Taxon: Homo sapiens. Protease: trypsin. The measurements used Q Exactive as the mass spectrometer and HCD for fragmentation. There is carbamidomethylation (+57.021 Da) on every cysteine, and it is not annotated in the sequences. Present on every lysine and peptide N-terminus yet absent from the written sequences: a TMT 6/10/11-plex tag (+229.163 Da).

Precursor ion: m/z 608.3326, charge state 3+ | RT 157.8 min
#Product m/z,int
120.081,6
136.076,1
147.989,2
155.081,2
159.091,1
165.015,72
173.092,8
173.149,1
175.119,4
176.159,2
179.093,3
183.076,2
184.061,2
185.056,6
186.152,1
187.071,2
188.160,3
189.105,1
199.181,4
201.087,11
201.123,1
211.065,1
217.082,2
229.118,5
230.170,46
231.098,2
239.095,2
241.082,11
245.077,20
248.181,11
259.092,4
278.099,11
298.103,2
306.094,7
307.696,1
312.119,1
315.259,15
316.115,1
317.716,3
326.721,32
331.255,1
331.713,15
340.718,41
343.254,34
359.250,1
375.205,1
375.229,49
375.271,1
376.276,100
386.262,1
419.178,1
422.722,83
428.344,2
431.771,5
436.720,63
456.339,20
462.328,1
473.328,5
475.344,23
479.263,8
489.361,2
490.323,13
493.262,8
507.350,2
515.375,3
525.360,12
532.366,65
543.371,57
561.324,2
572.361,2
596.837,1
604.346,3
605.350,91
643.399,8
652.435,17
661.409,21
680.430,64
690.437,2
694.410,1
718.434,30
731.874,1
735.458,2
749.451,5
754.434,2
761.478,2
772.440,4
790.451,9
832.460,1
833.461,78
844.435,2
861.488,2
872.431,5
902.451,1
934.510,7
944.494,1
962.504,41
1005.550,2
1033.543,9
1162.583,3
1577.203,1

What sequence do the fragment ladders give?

Precursor record: m/z 608.3326 | charge 3+ | neutral mass 1821.976 Da.

y series, read from the C-terminus, beginning at water plus a proton (19.018):
y1 376.276: +357.258 = K(+229.16)
y2 475.344: +99.068 = V
y3 532.366: +57.022 = G
y4 661.409: +129.043 = E
y5 790.451: +129.042 = E
y6 861.488: +71.037 = A
From the last y ion to the whole peptide (MH+): 961.50 = an unassigned stretch

b series, reading in from the N-terminus, initial value a proton (1.007):
b1 343.254: +342.247 = L/I with the terminal +229.16
b2 490.323: +147.069 = F
b3 605.350: +115.027 = D
b4 718.434: +113.084 = L/I
b5 833.461: +115.027 = D
b6 962.504: +129.043 = E
b7 1033.543: +71.039 = A
b8 1162.583: +129.040 = E

The match is IFDIDEAEEGVK (calculated mass 1821.977 Da). The ladders do not distinguish L from I.

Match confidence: 99%
Ion assignments: 376.276 -> y1, 605.350 -> b3, 833.461 -> b5, 532.366 -> y3, 230.170 -> cleaved tag, 962.504 -> b6, 343.254 -> b1, 718.434 -> b4, 475.344 -> y2, 661.409 -> y4, 245.077 -> DE internal, 315.259 -> a1, 490.323 -> b2, 201.087 -> EA internal, 241.082 -> EE-H2O internal, 1033.543 -> b7, 790.451 -> y5, 643.399 -> y4-H2O, 173.092 -> EA-CO internal, 934.510 -> a6, 120.081 -> imm F, 229.118 -> DI internal, 772.440 -> y5-H2O, 259.092 -> EE internal, 1162.583 -> b8, 231.098 -> EE-CO internal, 861.488 -> y6, 690.437 -> a4, 1005.550 -> a7, 217.082 -> DE-CO internal, 298.103 -> DEA-H2O internal, 183.076 -> EA-H2O internal, 187.071 -> EG internal, 731.874 -> y11-H2O++, 359.250 -> y1-NH3, 462.328 -> a2, 316.115 -> DEA internal, 944.494 -> b6-H2O, 201.123 -> DI-CO internal